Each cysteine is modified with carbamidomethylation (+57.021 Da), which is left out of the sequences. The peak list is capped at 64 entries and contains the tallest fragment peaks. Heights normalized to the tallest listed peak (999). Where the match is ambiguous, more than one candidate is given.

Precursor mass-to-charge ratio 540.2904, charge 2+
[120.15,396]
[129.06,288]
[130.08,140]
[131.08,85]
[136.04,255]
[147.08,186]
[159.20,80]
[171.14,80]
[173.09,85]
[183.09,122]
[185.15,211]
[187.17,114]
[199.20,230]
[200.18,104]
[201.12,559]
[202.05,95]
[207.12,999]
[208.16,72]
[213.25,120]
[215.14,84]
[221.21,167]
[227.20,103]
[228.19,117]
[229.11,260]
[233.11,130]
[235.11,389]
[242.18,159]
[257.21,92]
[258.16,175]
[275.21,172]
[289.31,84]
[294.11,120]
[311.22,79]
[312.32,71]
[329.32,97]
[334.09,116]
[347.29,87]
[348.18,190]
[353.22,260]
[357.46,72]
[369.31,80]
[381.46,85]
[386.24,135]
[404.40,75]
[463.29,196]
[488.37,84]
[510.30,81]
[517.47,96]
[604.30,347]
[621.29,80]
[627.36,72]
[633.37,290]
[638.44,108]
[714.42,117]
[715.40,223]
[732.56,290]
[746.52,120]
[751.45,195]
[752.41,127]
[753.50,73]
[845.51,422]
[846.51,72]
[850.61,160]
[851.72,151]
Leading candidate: SFLQSLEQK (prob. 0.99)
Mods: none | Chemical formula: C48H78N12O16 | Theoretical neutral mass: 1078.5659 Da | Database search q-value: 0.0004 | From protein: Chaperone protein HtpG (htpG, P57555) | Residues: 106-114 | Residues whose order the peaks leave open: S1-F2, S5-L6
Peak labels: a2 207.12 | y7 845.51 | immonium F 120.15 | b2 235.11 | y5 604.30 | y1-H2O 129.06 | y6-NH3 715.40 | b3 348.18 | y1 147.08 | y2-NH3 258.16 | y2 275.21 | y3-H2O 386.24 | y6-H2O 714.42 | y2-H2O 257.21 | y3 404.40 | y7 13C 846.51

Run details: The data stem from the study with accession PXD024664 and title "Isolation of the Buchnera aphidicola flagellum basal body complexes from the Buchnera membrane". Origin (species): Buchnera aphidicola str. APS (Acyrthosiphon pisum). Sample details: strain: APS (symbiont of Acyrthosiphon pisum); material: Buchnera cells isolated from pea aphids; host: Acyrthosiphon pisum line LSR1, 4th instar. The digest was prepared with trypsin. Instrument for these spectra: Orbitrap Fusion. Fragment masses are of low resolution, good to about 0.5 m/z.